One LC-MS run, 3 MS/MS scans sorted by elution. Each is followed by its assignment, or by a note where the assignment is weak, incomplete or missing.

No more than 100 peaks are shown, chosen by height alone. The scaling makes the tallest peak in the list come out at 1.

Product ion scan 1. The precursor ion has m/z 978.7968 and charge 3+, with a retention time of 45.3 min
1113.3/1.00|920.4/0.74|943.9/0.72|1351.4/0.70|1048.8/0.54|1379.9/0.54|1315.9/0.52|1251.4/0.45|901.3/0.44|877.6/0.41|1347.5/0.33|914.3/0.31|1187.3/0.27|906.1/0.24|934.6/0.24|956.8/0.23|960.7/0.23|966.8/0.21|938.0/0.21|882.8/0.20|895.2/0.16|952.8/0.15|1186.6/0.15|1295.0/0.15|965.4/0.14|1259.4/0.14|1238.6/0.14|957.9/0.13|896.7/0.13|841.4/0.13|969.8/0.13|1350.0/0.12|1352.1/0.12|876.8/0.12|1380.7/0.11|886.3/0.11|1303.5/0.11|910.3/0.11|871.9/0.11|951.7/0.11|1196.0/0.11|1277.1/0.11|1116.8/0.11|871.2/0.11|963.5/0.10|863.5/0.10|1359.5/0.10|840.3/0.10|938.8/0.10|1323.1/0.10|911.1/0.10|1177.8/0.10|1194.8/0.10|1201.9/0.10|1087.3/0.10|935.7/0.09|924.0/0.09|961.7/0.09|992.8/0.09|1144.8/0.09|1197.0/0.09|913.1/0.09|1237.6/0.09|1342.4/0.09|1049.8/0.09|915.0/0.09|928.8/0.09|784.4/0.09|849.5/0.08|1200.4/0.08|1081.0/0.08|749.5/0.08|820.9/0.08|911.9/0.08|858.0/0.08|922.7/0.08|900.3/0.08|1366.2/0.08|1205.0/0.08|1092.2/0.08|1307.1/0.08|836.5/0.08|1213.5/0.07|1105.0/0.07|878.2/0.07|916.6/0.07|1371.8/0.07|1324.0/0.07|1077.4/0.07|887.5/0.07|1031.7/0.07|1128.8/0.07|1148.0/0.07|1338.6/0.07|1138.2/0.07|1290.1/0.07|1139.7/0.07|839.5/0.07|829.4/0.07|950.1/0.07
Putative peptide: IQDAVLNE[+57.0215]YHRLGDTEALEFEEAGAS (prob. 30%); IQDAVLNEYH[+57.0215]RLGDTEALEFEEAGAS (prob. 20%); IQDAVLNEYHRLGD[+57.0215]TEALEFEEAGAS (prob. 5%); IQDAVLNEYHRLGDTE[+57.0215]ALEFEEAGAS (prob. 5%); anything else (prob. 40%)
The doubt is over which residue is modified.
Fragment annotation for the first candidate:
b14 2+ 841.4
b22 3+ 877.6
b23 3+ 901.3
y17 2+ 916.6
b24 3+ 920.4
b25 3+ 943.9
b18 2+ 1048.8
b19 2+ 1113.3
y20 2+ 1148.0
b20 2+ 1186.6
b21 2+ 1251.4
b22 2+ 1315.9
y24 2+ 1347.5
b23 2+ 1351.4
b24 2+ 1379.9

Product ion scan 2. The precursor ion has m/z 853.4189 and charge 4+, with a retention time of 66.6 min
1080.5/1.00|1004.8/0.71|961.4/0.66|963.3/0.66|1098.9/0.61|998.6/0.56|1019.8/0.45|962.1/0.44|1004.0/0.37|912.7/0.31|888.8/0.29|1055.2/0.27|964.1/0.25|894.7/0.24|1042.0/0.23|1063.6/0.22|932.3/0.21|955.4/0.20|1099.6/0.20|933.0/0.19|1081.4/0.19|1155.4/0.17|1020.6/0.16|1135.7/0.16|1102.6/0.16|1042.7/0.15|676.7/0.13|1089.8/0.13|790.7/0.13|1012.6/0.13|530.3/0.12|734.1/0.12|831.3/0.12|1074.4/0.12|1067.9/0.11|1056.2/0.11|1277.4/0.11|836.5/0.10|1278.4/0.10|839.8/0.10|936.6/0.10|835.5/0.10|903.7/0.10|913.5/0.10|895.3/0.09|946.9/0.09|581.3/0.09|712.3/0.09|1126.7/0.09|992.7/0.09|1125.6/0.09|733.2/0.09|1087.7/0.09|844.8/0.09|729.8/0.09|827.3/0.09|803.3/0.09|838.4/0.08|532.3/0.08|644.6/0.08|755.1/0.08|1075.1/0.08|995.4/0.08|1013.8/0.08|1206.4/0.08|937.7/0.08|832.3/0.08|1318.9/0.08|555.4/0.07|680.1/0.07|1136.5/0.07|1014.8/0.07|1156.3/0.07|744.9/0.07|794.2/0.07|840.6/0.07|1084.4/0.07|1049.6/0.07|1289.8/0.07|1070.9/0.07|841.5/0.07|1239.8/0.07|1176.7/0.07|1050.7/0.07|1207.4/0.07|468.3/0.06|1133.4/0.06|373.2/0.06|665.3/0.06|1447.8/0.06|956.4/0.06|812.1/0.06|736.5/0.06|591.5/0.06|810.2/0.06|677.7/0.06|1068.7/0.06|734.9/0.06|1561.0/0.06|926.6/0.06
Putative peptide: ATDLQ[+0.9840]SIQDEISALTDEIDGISNRTEFN[+0.9840]GKK (prob. 60%); ATDLQ[+0.9840]SIQDEISALTDEIDGISN[+0.9840]RTEFNGKK (prob. 15%); ATDLQSIQ[+0.9840]DEISALTDEIDGISNRTEFN[+0.9840]GKK (prob. 10%); anything else (prob. 15%)
The doubt is over which residue is modified.
Fragment annotation for the first candidate:
a4 373.2
b5 530.3
y10 2+ 591.5
b7-H2O 712.3
y13 2+ 734.1
y14 2+ 790.7
y24 3+ 894.7
y16 2+ 912.7
y25 3+ 932.3
b9-H2O or y26-H2O 3+ 955.4
y26 3+ 961.4
y17 2+ 963.3
y18 2+ 1019.8
y28 3+ 1042.0
y19 2+ 1055.2
y29 3+ 1080.5
b10-H2O 1084.4
y20 2+ 1098.9
b10 1102.6
y21 2+ 1155.4
y23 2+ 1277.4

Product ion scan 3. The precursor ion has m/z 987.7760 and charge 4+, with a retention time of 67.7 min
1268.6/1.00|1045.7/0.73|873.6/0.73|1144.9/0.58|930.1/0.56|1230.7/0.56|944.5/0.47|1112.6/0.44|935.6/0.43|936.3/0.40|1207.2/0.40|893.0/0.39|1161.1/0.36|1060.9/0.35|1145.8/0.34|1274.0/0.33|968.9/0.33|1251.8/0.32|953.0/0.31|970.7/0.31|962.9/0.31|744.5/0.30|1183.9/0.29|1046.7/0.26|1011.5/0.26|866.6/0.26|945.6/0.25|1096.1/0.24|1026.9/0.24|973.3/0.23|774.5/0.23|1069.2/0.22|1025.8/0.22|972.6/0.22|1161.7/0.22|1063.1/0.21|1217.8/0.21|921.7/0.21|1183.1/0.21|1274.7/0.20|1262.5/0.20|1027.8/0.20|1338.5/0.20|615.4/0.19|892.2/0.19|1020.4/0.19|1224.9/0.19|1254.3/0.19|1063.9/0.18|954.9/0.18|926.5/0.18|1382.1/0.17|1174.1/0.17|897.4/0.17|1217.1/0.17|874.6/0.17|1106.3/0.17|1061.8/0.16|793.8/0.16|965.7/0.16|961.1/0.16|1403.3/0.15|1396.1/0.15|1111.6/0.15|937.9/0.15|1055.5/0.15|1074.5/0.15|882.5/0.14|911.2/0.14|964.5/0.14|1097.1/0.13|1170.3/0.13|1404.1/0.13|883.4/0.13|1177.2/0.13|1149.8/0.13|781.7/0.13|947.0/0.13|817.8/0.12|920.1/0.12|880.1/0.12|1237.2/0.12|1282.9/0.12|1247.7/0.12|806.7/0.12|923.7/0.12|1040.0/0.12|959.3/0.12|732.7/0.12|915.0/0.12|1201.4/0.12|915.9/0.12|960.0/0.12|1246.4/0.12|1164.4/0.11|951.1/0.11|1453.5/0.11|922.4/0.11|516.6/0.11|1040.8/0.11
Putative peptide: GKLN[+0.9840]GGAMRVPTPNVSLVDLVAELNQEVTAEEVNAALK (prob. 55%); GKLNGGAMRVPTPN[+0.9840]VSLVDLVAELNQEVTAEEVNAALK (prob. 10%); anything else (prob. 35%)
The doubt is over which residue is modified.
Fragment annotation for the first candidate:
y5 516.6
y6 615.4
y7 744.5
y8 873.6
y8 isotope 874.6
b18 2+ 897.4
y9 944.5
y9 isotope 945.6
b19 2+ 954.9
b28 3+ 968.9
b20 2+ 1011.5
y10 1045.7
y10 isotope 1046.7
b21 2+ 1060.9
b22 2+ 1096.1
y11 1144.9
y11 isotope 1145.8
b23 2+ 1161.1
b12 1183.9
b36 3+ 1230.7
y12 1274.0
b26 2+ 1338.5

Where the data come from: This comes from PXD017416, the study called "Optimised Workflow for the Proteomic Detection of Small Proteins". The specimen is from Bacillus subtilis subsp. subtilis str. 168. Conditions of this sample: strain: 168 trp+; material: cells (intracellular proteins); extract: Lys-C digest; method: LTQ Orbitrap Elite, CID. Dissociation method: CID. MS2 resolution: low (0.5 m/z tolerance).